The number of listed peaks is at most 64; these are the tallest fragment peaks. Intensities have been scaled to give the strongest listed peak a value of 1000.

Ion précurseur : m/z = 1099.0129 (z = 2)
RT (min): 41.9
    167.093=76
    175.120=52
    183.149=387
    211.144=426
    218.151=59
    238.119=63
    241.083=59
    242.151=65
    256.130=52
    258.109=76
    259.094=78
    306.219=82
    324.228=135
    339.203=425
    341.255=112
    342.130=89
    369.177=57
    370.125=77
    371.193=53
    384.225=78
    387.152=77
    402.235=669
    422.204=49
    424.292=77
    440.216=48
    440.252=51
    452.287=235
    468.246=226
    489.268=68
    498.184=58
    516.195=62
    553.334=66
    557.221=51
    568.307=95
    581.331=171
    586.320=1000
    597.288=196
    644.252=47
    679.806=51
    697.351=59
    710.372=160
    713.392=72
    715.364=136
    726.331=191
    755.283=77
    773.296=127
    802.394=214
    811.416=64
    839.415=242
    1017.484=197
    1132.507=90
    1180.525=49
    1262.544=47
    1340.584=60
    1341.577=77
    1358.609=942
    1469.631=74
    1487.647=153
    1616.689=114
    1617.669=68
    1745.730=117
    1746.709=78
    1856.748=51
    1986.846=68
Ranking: {"LPLQEEEPEDSQSEPSPSAK": "very strong, 99%"}
Modifications: none | Molecular formula: C92H145N23O39 | Intensity explained: 89% | Bonds covered: 14 of 19 | Order taken from the database: L1-P2, P8-E9, S11-Q12, P17-S18, A19-K20
Ion assignments:
| m/z | ion |
|---|---|
| 183.149 | a2 |
| 211.144 | b2 |
| 218.151 | y2 |
| 238.119 | internal PSA-H2O |
| 241.083 | internal EE-H2O |
| 242.151 | internal LQ |
| 256.130 | internal PSA |
| 258.109 | internal QE |
| 259.094 | internal EE |
| 306.219 | b3-H2O |
| 324.228 | b3 |
| 339.203 | internal PLQ |
| 342.130 | internal PED |
| 369.177 | internal PSPS |
| 371.193 | internal LQE |
| 384.225 | y4-H2O |
| 387.152 | internal QEE |
| 402.235 | y4 |
| 424.292 | a4 |
| 440.216 | internal PSPSA |
| 452.287 | b4 |
| 468.246 | internal PLQE |
| 489.268 | y5 |
| 516.195 | internal QEEE |
| 553.334 | a5 |
| 557.221 | internal PEDSQ |
| 568.307 | y6-H2O |
| 581.331 | b5 |
| 586.320 | y6 |
| 597.288 | internal PLQEE |
| 644.252 | internal PEDSQS |
| 679.806 | y13²⁺ |
| 697.351 | y7-H2O |
| 710.372 | b6 |
| 715.364 | y7 |
| 726.331 | internal PLQEEE |
| 802.394 | y8 |
| 811.416 | a7 |
| 839.415 | b7 |
| 1017.484 | y10 |
| 1132.507 | y11 |
| 1180.525 | b10 |
| 1340.584 | y13-H2O |
| 1341.577 | y13-NH3 |
| 1358.609 | y13 |
| 1469.631 | y14-H2O |
| 1487.647 | y14 |
| 1616.689 | y15 |
| 1745.730 | y16 |

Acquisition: The sample was taken from Homo sapiens. Conditions of this sample: clinical group: histologically normal; time: adult; material: testis; extract: basic reversed-phase peptide fractionation; method: basic reversed-phase fractionation, LTQ Orbitrap Elite; fraction: 15. Digestion of the proteins employed trypsin. Precursors were fragmented using HCD.